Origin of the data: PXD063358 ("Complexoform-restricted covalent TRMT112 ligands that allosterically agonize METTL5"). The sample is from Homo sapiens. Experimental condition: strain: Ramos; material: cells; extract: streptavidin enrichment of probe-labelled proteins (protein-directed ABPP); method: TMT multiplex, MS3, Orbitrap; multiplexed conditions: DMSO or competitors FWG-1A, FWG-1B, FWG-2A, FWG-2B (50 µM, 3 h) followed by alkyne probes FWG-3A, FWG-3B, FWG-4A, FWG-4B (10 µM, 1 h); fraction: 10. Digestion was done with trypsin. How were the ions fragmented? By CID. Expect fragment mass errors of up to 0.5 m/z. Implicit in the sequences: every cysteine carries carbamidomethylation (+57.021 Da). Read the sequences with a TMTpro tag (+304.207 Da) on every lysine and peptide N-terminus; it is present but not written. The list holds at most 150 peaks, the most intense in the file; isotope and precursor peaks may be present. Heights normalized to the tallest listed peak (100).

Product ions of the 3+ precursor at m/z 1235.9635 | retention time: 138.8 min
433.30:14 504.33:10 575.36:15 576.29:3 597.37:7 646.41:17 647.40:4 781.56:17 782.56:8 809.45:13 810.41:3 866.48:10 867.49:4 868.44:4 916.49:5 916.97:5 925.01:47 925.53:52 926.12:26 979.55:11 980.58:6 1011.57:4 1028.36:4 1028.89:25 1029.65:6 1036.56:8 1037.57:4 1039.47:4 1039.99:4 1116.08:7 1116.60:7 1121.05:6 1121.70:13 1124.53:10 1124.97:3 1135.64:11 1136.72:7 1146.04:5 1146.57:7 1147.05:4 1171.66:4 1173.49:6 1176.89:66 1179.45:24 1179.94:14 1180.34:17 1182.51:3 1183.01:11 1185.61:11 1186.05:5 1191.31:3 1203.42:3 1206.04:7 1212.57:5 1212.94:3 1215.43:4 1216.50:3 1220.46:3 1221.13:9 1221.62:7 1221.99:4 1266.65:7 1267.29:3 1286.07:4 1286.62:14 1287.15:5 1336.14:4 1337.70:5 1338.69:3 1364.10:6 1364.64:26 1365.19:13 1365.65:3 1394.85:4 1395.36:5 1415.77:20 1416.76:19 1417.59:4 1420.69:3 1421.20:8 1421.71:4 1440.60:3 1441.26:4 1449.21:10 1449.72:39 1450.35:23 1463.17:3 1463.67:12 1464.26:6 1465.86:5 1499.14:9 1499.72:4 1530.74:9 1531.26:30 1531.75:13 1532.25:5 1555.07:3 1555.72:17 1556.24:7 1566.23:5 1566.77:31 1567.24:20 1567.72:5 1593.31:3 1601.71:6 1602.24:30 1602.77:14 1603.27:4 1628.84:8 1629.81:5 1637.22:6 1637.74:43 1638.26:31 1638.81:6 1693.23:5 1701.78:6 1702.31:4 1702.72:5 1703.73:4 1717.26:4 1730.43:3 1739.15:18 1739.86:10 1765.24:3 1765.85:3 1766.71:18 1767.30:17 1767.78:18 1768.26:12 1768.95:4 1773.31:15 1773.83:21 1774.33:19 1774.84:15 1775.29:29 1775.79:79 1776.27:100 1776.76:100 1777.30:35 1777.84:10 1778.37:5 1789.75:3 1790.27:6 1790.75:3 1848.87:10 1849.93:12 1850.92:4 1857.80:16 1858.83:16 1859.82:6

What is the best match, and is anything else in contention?
- QAAAYGLGVMAQYGGDNYRPFCTEALPLLVR [99%]

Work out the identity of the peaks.
m/z 597.37: y5
m/z 781.56: y7
m/z 1171.66: y10
m/z 1415.77: y12
m/z 1848.87: y15
m/z 925.01: y15++
m/z 1121.05: y19++
m/z 1286.62: y22++
m/z 1364.64: y24++
m/z 1421.20: y25++
m/z 1449.72: y26++
m/z 1530.74: y27++
m/z 1566.77: y28++
m/z 1602.24: y29++
m/z 1637.74: y30++
m/z 433.30: b1
m/z 504.33: b2
m/z 575.36: b3
m/z 646.41: b4
m/z 809.45: b5
m/z 866.48: b6
m/z 979.55: b7
m/z 1036.56: b8
m/z 1135.64: b9
m/z 1266.65: b10
m/z 1337.70: b11
m/z 1465.86: b12
m/z 1628.84: b13
m/z 1857.80: b16
m/z 1146.04: b19++
m/z 1463.67: b24++
m/z 1499.14: b25++
m/z 1555.72: b26++
m/z 1766.71: b30++
m/z 576.29: b3 isotope
m/z 647.40: b4 isotope
m/z 782.56: y7 isotope
m/z 810.41: b5 isotope
m/z 867.49: b6 isotope
m/z 980.58: b7 isotope
m/z 1037.57: b8 isotope
m/z 1136.72: b9 isotope
m/z 1338.69: b11 isotope
m/z 1416.76: y12 isotope
m/z 1629.81: b13 isotope
m/z 1849.93: y15 isotope
m/z 1858.83: b16 isotope

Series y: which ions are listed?
y5, y7, y10, y12, y15, y19, y22, y24, y25, y26, y27, y28, y29 and y30.

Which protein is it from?
Importin-5 (IPO5, O00410), residues 923 to 953.

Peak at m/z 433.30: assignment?
You are looking at b1 at m/z 433.30, which corresponds to the first residue (Q), charge 1+.

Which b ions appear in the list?
b1, b2, b3, b4, b5, b6, b7, b8, b9, b10, b11, b12, b13, b16, b19, b24, b25, b26 and b30.